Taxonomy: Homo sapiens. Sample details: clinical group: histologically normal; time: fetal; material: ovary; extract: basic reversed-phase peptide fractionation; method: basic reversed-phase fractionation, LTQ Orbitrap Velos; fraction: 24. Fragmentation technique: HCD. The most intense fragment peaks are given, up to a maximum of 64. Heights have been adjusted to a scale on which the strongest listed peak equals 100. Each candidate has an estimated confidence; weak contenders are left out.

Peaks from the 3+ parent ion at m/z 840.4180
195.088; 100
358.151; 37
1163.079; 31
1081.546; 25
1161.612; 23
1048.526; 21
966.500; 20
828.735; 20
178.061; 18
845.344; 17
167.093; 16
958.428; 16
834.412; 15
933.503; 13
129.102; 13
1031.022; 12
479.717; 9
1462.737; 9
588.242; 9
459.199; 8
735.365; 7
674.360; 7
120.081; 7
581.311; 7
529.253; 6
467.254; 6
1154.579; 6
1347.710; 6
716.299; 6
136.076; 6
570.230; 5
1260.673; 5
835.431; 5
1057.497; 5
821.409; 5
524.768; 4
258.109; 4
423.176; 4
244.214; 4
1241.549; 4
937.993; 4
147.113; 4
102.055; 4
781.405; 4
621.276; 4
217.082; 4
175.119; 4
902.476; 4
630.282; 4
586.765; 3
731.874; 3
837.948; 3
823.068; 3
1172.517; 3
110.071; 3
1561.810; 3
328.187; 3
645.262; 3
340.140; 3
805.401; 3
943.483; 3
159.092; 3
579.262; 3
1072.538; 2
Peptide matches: {"GHYTEGAELVDSVLDVVRKESES": "near certain"}
Chemical formula: C107H171N29O41 | Calculated monoisotopic mass: 2518.2187 Da | Error: +5.3 ppm | Share of listed intensity explained: 85% | Cleavages seen: 17 of 22 | Neutral mass: 2518.232 Da | Residues the ladder does not order: K19-S23
Fragment matches:
b2 195.09
b3 358.15
y21++ 1163.08
y20++ 1081.55
y10 1161.61
y9 1048.53
y18++ 966.50
b8 845.34
a2 167.09
b9 958.43
p-H2O+++ 834.41
y8 933.50
y19++ 1031.02
b9++ 479.72
y13 1462.74
b5 588.24
b4 459.20
y6 735.37
y12++ 674.36
y10++ 581.31
b10++ 529.25
y8++ 467.25
y12 1347.71
b7 716.30
Y immonium 136.08
b5-H2O 570.23
y11 1260.67
b10 1057.50
y22+++ 821.41
y9++ 524.77
internal EGA 258.11
b8++ 423.18
b12-H2O 1241.55
y17++ 937.99
E immonium 102.06
y14++ 781.41
b12-H2O++ 621.28
y2-H2O 217.08
y16++ 902.48
b12++ 630.28
b11++ 586.77
y13++ 731.87
y15++ 837.95
b11 1172.52
H immonium 110.07
y14 1561.81
internal LVD 328.19
b6 645.26
b3-H2O 340.14
y5 579.26
y20-H2O++ 1072.54